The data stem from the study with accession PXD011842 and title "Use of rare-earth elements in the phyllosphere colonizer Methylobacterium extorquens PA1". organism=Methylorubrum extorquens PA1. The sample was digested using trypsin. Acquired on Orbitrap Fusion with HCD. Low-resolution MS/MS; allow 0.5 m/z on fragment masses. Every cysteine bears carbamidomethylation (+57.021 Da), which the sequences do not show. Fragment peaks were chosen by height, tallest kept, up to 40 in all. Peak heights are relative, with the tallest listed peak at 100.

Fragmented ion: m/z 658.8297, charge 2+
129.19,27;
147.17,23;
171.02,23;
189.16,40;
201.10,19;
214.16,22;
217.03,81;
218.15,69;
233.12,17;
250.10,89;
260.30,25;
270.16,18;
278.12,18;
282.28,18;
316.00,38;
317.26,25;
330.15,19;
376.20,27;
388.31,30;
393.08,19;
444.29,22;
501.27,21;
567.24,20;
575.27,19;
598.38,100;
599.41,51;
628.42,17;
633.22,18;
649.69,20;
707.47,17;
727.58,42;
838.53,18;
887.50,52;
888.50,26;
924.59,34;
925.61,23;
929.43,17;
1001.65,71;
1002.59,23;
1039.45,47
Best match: TDVNCEPLAVAK
Probability: 99%
Molecular formula: C55H93N15O20S | Precursor error: +0.5 ppm | Explained intensity: 56% | Bond coverage: 8 of 11
Peaks accounted for: 147.17 = y1 | 317.26 = y3 | 388.31 = y4 | 598.38 = y6 | 727.58 = y7 | 887.50 = y8 | 444.29 = y8²⁺ | 1001.65 = y9 | 217.03 = b2 | 316.00 = b3 | 929.43 = b8 | 129.19 = y1-H2O | 201.10 = y2-NH3 | 189.16 = a2 | 501.27 = y5 or y9²⁺ | 649.69 = prec-H2O²⁺ | 599.41 = y6 isotope | 888.50 = y8 isotope | 1002.59 = y9 isotope